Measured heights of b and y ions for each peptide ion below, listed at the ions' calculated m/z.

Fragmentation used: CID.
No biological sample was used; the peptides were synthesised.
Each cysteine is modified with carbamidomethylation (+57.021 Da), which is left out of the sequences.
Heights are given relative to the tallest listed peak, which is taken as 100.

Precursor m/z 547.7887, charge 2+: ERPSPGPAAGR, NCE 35
175.119  3.00 "y1"
236.137  1.00 "y5(2+)"
286.151  20.00 "b2"
313.174  4.00 "y7(2+)"
405.217  3.00 "y9(2+)"
470.236  10.00 "b4"
471.267  8.00 "y5"
483.267  100.00 "y10(2+)"
528.289  5.00 "y6"
624.310  2.00 "b6"
625.342  12.00 "y7"
712.374  4.00 "y8"
792.400  6.00 "b8"
809.426  62.01 "y9"
863.437  5.00 "b9"
920.458  7.00 "b10"
965.528  1.00 "y10"

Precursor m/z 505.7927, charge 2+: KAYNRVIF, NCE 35
166.086  4.00 "y1"
200.139  4.00 "b2"
279.170  6.00 "y2"
317.177  4.00 "b5(2+)"
363.203  1.00 "b3"
366.711  10.00 "b6(2+)"
406.227  2.00 "y6(2+)"
423.253  100.00 "b7(2+)"
477.246  3.00 "b4"
534.340  4.00 "y4"
633.347  5.00 "b5"
648.383  13.00 "y5"
732.415  10.00 "b6"
811.446  48.00 "y6"
845.499  6.00 "b7"
882.483  71.00 "y7"

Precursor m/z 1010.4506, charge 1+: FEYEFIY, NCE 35
440.182  13.00 "b3"
442.234  2.00 "y3"
569.224  10.00 "b4"
716.293  30.00 "b5"
734.340  4.00 "y5"
829.377  100.00 "b6"

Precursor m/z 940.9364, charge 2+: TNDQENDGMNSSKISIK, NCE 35
331.125  4.00 "b3"
347.229  20.00 "y3"
459.183  5.00 "b4"
460.313  14.00 "y4"
532.792  2.00 "y10(2+)"
588.226  16.00 "b5"
590.306  2.00 "y11(2+)"
647.327  3.00 "y12(2+)"
675.440  11.00 "y6"
702.269  5.00 "b6"
711.848  6.00 "y13(2+)"
762.472  18.01 "y7"
767.826  66.02 "b14(2+)"
775.878  50.98 "y14(2+)"
811.342  2.00 "b15(2+)"
817.296  36.01 "b7"
833.391  40.99 "y15(2+)"
867.884  7.00 "b16(2+)"
874.317  2.00 "b8"
876.515  25.00 "y8"
890.413  7.00 "y16(2+)"
1005.358  4.00 "b9"
1007.555  6.00 "y9"
1064.577  100.00 "y10"
1119.401  5.00 "b10"
1179.604  20.00 "y11"
1206.433  5.00 "b11"
1293.465  28.00 "b12"
1421.560  6.00 "b13"
1422.689  17.00 "y13"
1534.644  22.00 "b14"
1550.748  2.00 "y14"
1621.676  7.00 "b15"
1665.775  2.00 "y15"
1734.760  6.00 "b16"

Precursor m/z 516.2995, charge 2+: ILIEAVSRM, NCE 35
150.058  6.00 "y1"
227.175  37.99 "b2"
306.159  15.00 "y2"
340.259  13.00 "b3"
393.191  33.01 "y3"
403.215  34.01 "y7(2+)"
441.774  100.00 "b8(2+)"
459.758  4.00 "y8(2+)"
469.302  17.00 "b4"
492.260  33.01 "y4"
540.339  14.00 "b5"
563.297  38.99 "y5"
639.408  20.00 "b6"
692.340  56.98 "y6"
726.440  9.00 "b7"
805.424  95.02 "y7"
882.541  83.01 "b8"
918.508  4.00 "y8"

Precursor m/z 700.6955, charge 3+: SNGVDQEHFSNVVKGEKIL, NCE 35
245.186  7.00 "y2"
259.104  4.00 "b3"
344.224  2.00 "y6(2+)"
358.172  5.00 "b4"
373.281  4.00 "y3"
393.758  3.00 "y7(2+)"
434.183  6.00 "b8(2+)"
443.292  2.00 "y8(2+)"
473.199  6.00 "b5"
500.314  4.00 "y9(2+)"
502.324  4.00 "y4"
507.717  3.00 "b9(2+)"
543.830  9.00 "y10(2+)"
551.233  7.00 "b10(2+)"
559.345  10.00 "y5"
601.258  38.99 "b6"
608.255  13.00 "b11(2+)"
617.364  7.00 "y11(2+)"
657.789  100.00 "b12(2+)"
685.893  28.00 "y12(2+)"
687.440  16.00 "y6"
707.323  2.00 "b13(2+)"
730.300  3.00 "b7"
750.414  8.00 "y13(2+)"
771.371  8.00 "b14(2+)"
786.508  11.00 "y7"
799.882  3.00 "b15(2+)"
814.444  28.00 "y14(2+)"
864.403  15.00 "b16(2+)"
867.359  2.00 "b8"
871.957  37.99 "y15(2+)"
885.577  12.00 "y8"
921.491  13.00 "y16(2+)"
928.450  54.98 "b17(2+)"
950.002  47.00 "y17(2+)"
984.992  24.00 "b18(2+)"
999.620  3.00 "y9"
1014.428  3.00 "b9"
1086.652  3.00 "y10"
1101.460  1.00 "b10"
1413.639  1.00 "b13"

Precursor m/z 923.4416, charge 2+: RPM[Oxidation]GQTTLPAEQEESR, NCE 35
648.295  66.65 "y5"
777.337  33.33 "y6"
901.456  100.00 "b8"
1198.589  66.65 "b11"
1584.732  33.33 "b14"

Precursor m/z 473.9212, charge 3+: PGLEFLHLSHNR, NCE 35
155.081  6.00 "b2"
175.119  4.00 "y1"
213.614  2.00 "y3(2+)"
268.166  4.00 "b3"
289.162  3.00 "y2"
313.672  4.00 "y5(2+)"
382.202  18.01 "y6(2+)"
397.208  32.01 "b4"
426.221  12.00 "y3"
438.744  5.00 "y7(2+)"
454.255  21.00 "b8(2+)"
497.771  4.00 "b9(2+)"
512.278  18.01 "y8(2+)"
513.253  40.99 "y4"
544.277  4.00 "b5"
566.301  3.00 "b10(2+)"
576.799  13.00 "y9(2+)"
623.322  2.00 "b11(2+)"
626.337  31.01 "y5"
633.341  37.01 "y10(2+)"
657.361  12.00 "b6"
661.852  100.00 "y11(2+)"
763.396  6.00 "y6"
794.420  7.00 "b7"

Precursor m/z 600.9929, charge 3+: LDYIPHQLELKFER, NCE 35
229.118  3.00 "b2"
346.708  2.00 "y5(2+)"
392.182  16.00 "b3"
451.230  2.00 "y3"
505.266  6.00 "b4"
648.857  100.00 "y10(2+)"
705.399  10.00 "y11(2+)"
786.930  31.01 "y12(2+)"
844.444  9.00 "y13(2+)"

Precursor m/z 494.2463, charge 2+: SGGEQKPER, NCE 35
145.061  6.78 "b2"
175.119  23.73 "y1"
294.143  3.39 "b6(2+)"
304.162  10.17 "y2"
331.125  30.52 "b4"
342.669  3.39 "b7(2+)"
393.709  5.08 "y6(2+)"
401.214  100.00 "y3"
422.220  40.67 "y7(2+)"
450.730  13.56 "y8(2+)"
459.183  25.42 "b5"
529.309  54.25 "y4"
587.278  8.47 "b6"
657.368  25.42 "y5"
684.331  10.17 "b7"
786.410  10.17 "y6"
813.374  13.56 "b8"
843.432  5.08 "y7"

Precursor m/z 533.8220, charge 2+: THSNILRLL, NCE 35
239.114  45.12 "b2"
245.186  2.44 "y2"
326.146  6.10 "b3"
401.287  10.97 "y3"
411.733  25.61 "b7(2+)"
440.189  7.32 "b4"
468.275  43.90 "b8(2+)"
483.298  25.61 "y8(2+)"
514.371  20.73 "y4"
553.273  8.54 "b5"
627.455  7.32 "y5"
666.357  4.88 "b6"
741.498  28.05 "y6"
822.458  3.66 "b7"
828.530  100.00 "y7"

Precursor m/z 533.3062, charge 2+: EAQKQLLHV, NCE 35
201.087  2.22 "b2"
255.145  24.44 "y2"
329.146  4.44 "b3"
368.229  11.11 "y3"
369.237  2.22 "y6(2+)"
433.266  4.44 "y7(2+)"
457.241  6.67 "b4"
468.785  15.55 "y8(2+)"
474.767  100.00 "b8(2+)"
481.313  8.89 "y4"
609.372  11.11 "y5"
698.383  4.44 "b6"
737.467  11.11 "y6"
811.467  20.00 "b7"
865.525  4.44 "y7"

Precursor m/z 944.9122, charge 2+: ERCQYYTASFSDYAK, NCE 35
286.151  2.00 "b2"
381.213  39.99 "y3"
446.182  3.00 "b3"
496.240  9.00 "y4"
501.211  1.00 "b7(2+)"
536.729  1.00 "b8(2+)"
574.240  7.00 "b4"
580.245  1.00 "b9(2+)"
583.272  23.00 "y5"
653.780  5.00 "b10(2+)"
658.296  1.00 "y11(2+)"
697.296  2.00 "b11(2+)"
730.341  18.01 "y6"
737.304  24.00 "b5"
754.809  7.00 "b12(2+)"
817.373  41.99 "y7"
836.341  5.00 "b13(2+)"
871.859  9.00 "b14(2+)"
880.391  100.00 "y14(2+)"
888.410  23.00 "y8"
900.367  46.00 "b6"
989.457  32.01 "y9"
1001.415  23.00 "b7"
1072.452  54.00 "b8"
1152.521  24.00 "y10"
1159.484  28.00 "b9"
1306.552  31.01 "b10"
1315.584  10.00 "y11"
1393.584  12.00 "b11"
1443.643  2.00 "y12"
1508.611  87.99 "b12"
1603.673  7.00 "y13"
1671.674  22.00 "b13"
1742.712  27.00 "b14"

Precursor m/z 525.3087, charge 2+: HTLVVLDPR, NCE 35
175.119  5.00 "y1"
239.114  2.00 "b2"
272.172  97.02 "y2"
451.266  2.00 "b4"
550.335  1.00 "b5"
599.351  1.00 "y5"
663.419  1.00 "b6"
698.420  2.00 "y6"
778.446  100.00 "b7"
811.504  3.00 "y7"
912.551  1.00 "y8"